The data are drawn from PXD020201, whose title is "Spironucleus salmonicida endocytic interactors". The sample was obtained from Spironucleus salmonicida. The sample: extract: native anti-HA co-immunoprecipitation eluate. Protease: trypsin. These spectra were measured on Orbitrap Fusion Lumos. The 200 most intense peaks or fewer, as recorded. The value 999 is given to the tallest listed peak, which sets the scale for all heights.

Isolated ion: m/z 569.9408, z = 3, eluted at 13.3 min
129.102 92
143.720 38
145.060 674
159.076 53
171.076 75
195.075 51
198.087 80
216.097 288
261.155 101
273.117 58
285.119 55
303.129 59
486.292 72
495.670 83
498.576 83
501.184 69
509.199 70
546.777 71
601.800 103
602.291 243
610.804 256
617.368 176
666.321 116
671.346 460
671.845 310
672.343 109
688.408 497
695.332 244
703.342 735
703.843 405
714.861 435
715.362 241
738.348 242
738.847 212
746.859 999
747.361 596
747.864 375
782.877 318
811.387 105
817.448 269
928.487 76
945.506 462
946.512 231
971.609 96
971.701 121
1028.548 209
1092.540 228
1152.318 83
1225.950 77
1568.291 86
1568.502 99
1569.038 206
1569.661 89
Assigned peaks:
y2: 261.155
y5: 617.368
y6: 688.408
y7: 817.448
y8: 945.506
y9: 1092.540
y9 2+: 546.777
y10 2+: 610.804
y12 2+: 703.342
y13 2+: 746.859
b2: 145.060
b3: 216.097
b4: 303.129
y1-H2O: 129.102
y8-NH3: 928.487
y9-CH4SO: 1028.548
y10-H2O 2+: 601.800
y10-NH3 2+: 602.291
y11-NH3 2+: 666.321
y12-CH4SO 2+: 671.346
y13-CH4SO 2+: 714.861
y13-NH3 2+: 738.348
b3-H2O: 198.087
b4-H2O: 285.119
int AS: 159.076
int SGQ: 273.117
y12-CH4SO 2+ iso1: 671.845
y12-CH4SO 2+ iso2: 672.343
y12 2+ iso1: 703.843
y13-CH4SO 2+ iso1: 715.362
y13-NH3 2+ iso1: 738.847
y13 2+ iso1: 747.361
y13 2+ iso2: 747.864
y8 iso1: 946.512
Candidates:
1. SGASGQQM[+15.9949]QEASRINK	near certain, 99%
Bond coverage: 10 of 15
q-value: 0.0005
Source protein: Kinesin-like protein (SS50377_14110, V6LQY3)
Protein positions: 259-274
Measured neutral mass: 1706.801 Da
Residues the ladder does not order: S1-G2, G5-Q6, S12-I14, N15-K16